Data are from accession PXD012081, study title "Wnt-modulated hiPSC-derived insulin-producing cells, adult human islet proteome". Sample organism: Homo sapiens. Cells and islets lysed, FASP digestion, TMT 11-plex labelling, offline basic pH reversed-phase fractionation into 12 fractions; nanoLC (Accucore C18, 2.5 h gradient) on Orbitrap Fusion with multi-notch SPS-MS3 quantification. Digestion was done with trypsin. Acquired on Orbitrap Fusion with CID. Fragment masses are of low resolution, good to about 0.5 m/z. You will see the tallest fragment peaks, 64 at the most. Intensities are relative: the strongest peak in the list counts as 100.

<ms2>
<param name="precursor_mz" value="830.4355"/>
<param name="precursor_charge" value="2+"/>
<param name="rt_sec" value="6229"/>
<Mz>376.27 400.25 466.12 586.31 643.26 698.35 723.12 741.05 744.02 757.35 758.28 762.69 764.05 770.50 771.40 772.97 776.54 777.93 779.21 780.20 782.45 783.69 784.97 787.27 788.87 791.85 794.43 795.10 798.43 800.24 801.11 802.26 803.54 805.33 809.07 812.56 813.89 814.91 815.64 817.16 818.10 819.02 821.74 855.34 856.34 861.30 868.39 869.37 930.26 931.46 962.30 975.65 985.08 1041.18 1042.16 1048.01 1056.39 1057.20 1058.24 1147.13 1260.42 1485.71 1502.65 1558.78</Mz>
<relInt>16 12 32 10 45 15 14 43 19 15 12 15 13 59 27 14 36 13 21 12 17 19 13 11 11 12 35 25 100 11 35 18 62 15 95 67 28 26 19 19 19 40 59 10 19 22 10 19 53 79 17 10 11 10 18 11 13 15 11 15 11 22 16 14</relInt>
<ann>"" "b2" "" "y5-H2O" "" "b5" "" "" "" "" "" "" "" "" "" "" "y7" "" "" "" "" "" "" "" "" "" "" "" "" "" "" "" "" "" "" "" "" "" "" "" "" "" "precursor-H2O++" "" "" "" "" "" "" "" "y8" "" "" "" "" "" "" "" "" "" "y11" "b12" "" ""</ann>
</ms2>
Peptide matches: {"[TMT6plex]-GLINAWTAAENDR": "90%"}
PTMs: a TMT 6/10/11-plex tag on the N-terminus
Chemical formula: C69[13C]4H115N20[15N]O23
Error: -0.9 ppm
Intensity explained: 11%
Backbone bonds with an ion: 4 of 12
From protein: EGF-like repeat and discoidin I-like domain-containing protein 3 (EDIL3, O43854)